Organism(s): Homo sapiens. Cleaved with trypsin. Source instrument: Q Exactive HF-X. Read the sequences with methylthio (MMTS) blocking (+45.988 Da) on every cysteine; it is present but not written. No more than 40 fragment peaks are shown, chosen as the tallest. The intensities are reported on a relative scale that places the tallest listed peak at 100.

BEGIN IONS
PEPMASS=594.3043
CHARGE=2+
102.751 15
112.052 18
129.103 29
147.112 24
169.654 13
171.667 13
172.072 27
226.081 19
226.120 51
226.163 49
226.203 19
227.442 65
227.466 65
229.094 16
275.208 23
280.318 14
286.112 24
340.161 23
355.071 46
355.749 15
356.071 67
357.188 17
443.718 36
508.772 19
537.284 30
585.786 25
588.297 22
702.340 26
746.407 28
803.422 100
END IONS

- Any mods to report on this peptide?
  No, nothing to report.

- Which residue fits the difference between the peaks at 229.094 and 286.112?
  The observed gap, 57.018, agrees with the residue mass of glycine (G), 57.021.

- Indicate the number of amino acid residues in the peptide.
  The peptide has 13 residues.

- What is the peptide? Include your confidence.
  NGGGVGGGELDKK
Confidence in the match: very strong
Close rivals: none in contention

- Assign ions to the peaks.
  147.112	y1
275.208	y2
746.407	y7
803.422	y8
508.772	y11++
537.284	y12++
172.072	b2
229.094	b3
286.112	b4
129.103	y1-H2O
585.786	prec-NH3++

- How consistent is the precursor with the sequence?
  The calculated m/z equals 594.3044; accordingly, the error equals -0.1 ppm.